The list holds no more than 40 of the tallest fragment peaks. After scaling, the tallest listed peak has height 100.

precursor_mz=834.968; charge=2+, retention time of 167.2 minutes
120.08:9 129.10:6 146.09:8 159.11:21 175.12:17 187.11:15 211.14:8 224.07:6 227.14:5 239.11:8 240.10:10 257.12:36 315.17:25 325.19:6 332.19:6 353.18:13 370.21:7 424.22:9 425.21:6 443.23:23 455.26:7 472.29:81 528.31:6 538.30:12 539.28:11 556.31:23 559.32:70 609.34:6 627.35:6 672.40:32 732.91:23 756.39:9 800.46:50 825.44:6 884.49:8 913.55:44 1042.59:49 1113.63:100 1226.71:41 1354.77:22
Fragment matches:
m/z 175.12: y(1) +R
m/z 472.29: y(4) +PSL
m/z 559.32: y(5) +S
m/z 672.40: y(6) +L
m/z 800.46: y(7) +Q
m/z 913.55: y(8) +L
m/z 1042.59: y(9) +E
m/z 1113.63: y(10) +A
m/z 1226.71: y(11) +L
m/z 1354.77: y(12) +Q
m/z 187.11: b(2) +SV
m/z 315.17: b(3) +Q
m/z 443.23: b(4) +Q
m/z 556.31: b(5) +L
m/z 627.35: b(6) +A
m/z 756.39: b(7) +E
m/z 455.26: y(4)-NH3
m/z 732.91: y(13)-H2O(2+)
m/z 538.30: b(5)-H2O
m/z 539.28: b(5)-NH3
m/z 609.34: b(6)-H2O
m/z 159.11: a(2)
m/z 528.31: a(5)
m/z 257.12: int(QQ)
m/z 370.21: int(QQL)
Likeliest peptide: SVQQLAELQLSPSLR (99%)
PTMs: none
Theoretical neutral mass: 1667.9206 Da
Explained intensity: 86%
Bonds covered: 11 of 14
Order not shown by the fragments: S1-V2, P12-L14

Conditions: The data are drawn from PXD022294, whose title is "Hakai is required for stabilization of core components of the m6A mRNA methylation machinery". Taxon: Drosophila melanogaster. Proteolysis was carried out with trypsin. Acquisition details: instrument Q Exactive Plus, fragmentation HCD.